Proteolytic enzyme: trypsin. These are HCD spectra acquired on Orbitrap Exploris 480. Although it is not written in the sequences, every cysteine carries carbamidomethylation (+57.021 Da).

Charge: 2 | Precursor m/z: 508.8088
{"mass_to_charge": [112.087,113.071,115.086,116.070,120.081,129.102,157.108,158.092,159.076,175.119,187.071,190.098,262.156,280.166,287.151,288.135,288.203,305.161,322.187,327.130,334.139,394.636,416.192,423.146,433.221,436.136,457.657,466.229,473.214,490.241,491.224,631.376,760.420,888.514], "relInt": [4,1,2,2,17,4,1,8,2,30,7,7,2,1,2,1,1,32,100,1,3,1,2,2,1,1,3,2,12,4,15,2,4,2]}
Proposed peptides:
#1 KKETIEIR	99%
Molecular formula: C44H81N13O14
Calculated mass: 1015.6026 Da
Precursor error: +0.4 ppm
Matched intensity: 19%
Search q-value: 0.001
Neutral mass: 1015.603 Da
Stretches of unproven order: T4-E6
Peak labels:
- 175.12: y1
- 158.09: y1-NH3
- 760.42: y6
- 112.09: imm R-NH3
- 888.51: y7
- 631.38: y5
- 157.11: y1-H2O
- 288.20: y2